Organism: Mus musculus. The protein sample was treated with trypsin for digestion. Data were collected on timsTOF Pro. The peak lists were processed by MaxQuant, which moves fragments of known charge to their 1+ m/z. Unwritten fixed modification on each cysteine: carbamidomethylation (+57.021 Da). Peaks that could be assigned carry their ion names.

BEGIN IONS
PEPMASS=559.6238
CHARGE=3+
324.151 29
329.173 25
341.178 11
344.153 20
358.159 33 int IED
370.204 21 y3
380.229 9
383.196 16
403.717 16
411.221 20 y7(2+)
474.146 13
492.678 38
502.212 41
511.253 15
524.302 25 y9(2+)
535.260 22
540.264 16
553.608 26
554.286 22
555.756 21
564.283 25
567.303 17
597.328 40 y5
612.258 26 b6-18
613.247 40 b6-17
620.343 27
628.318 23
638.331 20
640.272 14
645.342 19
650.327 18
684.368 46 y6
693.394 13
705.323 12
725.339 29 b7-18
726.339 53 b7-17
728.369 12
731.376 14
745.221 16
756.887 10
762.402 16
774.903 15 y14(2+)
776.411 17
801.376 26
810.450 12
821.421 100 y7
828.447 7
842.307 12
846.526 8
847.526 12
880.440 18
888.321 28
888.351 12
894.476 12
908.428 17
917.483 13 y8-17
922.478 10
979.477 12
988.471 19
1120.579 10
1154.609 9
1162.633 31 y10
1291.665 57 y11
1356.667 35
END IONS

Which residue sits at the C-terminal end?
Residue: histidine (H).

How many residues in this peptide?
Residue count: 15.

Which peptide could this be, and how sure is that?
QGSIEDLLHSQVTLH
Confidence in the match: confident

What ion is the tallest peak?
Identity of m/z 821.421: y7 - the last 7 residues (HSQVTLH), charge 1+.

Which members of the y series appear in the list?
y3, y5, y6, y7, y9, y10, y11 and y14.

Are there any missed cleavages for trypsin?
The peptide contains none.

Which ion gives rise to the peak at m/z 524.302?
The peak at m/z 524.302 is assigned to y9(2+), which represents the last 9 residues (LLHSQVTLH), charge 2+.